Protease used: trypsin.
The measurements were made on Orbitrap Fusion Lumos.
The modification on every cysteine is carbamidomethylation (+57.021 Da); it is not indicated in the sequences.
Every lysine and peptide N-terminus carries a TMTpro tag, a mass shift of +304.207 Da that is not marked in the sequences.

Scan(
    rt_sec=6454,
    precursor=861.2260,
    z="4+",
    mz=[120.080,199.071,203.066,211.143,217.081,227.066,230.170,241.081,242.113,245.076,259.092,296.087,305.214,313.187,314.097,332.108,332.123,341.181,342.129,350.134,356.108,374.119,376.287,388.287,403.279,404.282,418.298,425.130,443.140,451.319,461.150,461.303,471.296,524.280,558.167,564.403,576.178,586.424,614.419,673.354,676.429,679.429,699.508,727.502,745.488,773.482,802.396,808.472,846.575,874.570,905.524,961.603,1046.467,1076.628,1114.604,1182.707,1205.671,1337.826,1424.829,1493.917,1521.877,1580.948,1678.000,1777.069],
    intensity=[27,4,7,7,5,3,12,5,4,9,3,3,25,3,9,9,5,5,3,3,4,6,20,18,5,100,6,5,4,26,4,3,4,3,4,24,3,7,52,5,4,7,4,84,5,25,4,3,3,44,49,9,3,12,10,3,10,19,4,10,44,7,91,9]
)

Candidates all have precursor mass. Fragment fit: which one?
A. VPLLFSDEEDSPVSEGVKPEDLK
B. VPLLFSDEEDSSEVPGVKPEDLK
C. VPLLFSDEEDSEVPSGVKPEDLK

VPLLFSDEEDSEVPSGVKPEDLK, choice C.

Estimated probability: 0.99
Peak identities: {"120.080": "F immonium", "199.071": "internal SE-H2O", "203.066": "internal SD", "211.143": "internal PL", "217.081": "internal SE", "227.066": "internal DE-H2O", "241.081": "internal EE-H2O", "242.113": "internal PSG", "245.076": "internal DE", "259.092": "internal EE", "305.214": "whole tag", "314.097": "internal SDE-H2O", "332.108": "internal SDE", "332.123": "internal FSD-H2O", "341.181": "internal VPSG", "342.129": "internal PED", "350.134": "internal FSD", "356.108": "internal DEE-H2O", "374.119": "internal DEE", "376.287": "a1+", "404.282": "b1+", "451.319": "y1+", "461.150": "internal SDEE", "471.296": "internal PLLF", "564.403": "y2+", "586.424": "a3+", "614.419": "b3+", "673.354": "internal PLLFSD", "676.429": "internal SGVK", "679.429": "y3+", "699.508": "a4+", "727.502": "b4+", "773.482": "internal PSGVK", "808.472": "y4+", "846.575": "a5+", "874.570": "b5+", "905.524": "y5+", "961.603": "b6+", "1076.628": "b7+", "1205.671": "b8+", "1337.826": "y6+", "1493.917": "y8+", "1580.948": "y9+", "1678.000": "y10+", "1777.069": "y11+"}